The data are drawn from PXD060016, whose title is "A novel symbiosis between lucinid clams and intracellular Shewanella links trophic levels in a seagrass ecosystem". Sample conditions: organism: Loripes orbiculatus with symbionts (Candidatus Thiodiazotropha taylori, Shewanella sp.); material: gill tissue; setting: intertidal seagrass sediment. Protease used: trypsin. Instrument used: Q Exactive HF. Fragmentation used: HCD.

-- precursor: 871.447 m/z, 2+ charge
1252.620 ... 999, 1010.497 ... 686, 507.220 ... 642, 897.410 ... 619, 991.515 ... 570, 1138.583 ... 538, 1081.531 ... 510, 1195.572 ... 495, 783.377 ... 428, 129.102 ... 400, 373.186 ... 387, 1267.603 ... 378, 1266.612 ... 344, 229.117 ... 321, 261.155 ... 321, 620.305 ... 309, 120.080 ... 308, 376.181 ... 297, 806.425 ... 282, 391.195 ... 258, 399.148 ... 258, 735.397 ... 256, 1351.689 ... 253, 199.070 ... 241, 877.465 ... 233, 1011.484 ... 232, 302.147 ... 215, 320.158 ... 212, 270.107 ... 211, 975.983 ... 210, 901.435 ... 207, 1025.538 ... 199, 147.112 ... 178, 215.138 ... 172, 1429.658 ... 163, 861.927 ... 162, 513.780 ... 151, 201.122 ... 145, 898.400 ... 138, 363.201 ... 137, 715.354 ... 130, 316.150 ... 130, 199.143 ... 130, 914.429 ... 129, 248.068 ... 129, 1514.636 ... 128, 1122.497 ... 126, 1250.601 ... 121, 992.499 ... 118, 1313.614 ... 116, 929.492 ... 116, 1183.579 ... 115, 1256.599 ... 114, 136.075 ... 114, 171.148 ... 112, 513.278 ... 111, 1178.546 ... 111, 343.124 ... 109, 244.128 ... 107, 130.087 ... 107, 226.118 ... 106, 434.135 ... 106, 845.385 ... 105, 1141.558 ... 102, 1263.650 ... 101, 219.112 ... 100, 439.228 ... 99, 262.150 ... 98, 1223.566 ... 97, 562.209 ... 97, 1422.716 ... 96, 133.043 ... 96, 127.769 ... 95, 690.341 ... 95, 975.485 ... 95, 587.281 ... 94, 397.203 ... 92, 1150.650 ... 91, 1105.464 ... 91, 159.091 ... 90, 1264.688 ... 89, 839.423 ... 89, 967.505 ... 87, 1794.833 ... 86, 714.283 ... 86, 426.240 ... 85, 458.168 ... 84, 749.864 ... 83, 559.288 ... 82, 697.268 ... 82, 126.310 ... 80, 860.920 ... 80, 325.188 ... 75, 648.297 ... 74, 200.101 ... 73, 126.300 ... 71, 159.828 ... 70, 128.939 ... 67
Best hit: AFTAVNFNAATSALTSR
Estimated probability: 99%
Share of listed intensity explained: 33%
Backbone bonds with an ion: 13 of 16
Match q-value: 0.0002
From protein: Heme-binding protein (JAZ07_18290, A0A9E4P7F9)
Observed mass: 1740.879 Da
Annotation:
* 120.080 = immonium F
* 219.112 = b2
* 226.118 = int AAT-H2O
* 244.128 = int AAT
* 262.150 = y2
* 302.147 = b3-H2O
* 320.158 = b3
* 363.201 = y3
* 373.186 = b4-H2O
* 391.195 = b4
* 587.281 = b6-NH3
* 735.397 = y7
* 806.425 = y8
* 877.465 = y9
* 991.515 = y10
* 1138.583 = y11
* 1178.546 = b12-NH3
* 1195.572 = b12
* 1252.620 = y12
* 1266.612 = b13
* 1351.689 = y13
* 1422.716 = y14